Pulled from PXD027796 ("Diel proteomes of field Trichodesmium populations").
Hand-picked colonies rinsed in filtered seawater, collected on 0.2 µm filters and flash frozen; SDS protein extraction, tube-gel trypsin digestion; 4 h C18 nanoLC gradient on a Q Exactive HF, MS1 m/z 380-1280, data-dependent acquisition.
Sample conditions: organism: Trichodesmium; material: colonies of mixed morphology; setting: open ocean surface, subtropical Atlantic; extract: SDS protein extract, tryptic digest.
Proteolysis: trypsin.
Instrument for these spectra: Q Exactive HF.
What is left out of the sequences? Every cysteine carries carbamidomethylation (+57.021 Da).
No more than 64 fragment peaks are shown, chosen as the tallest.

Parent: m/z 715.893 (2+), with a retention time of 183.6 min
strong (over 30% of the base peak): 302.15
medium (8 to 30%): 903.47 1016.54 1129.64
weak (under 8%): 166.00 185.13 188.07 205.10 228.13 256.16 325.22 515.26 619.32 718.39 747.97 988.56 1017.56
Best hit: HEPVGVVGQIIPW
Assignment confidence: high
Modified residues: none; Elemental formula: C68H103N17O17; Calculated mass: 1429.7718 Da; Matched intensity: 83%; Cleavages seen: 6 of 12; Precursor neutral mass: 1429.771 Da
Peak assignments:
- y2, 302.15
- b9, 903.47
- b10, 1016.54
- b11, 1129.64
- b6, 619.32
- y1, 205.10
- a10, 988.56
- b7, 718.39
- VGV internal, 256.16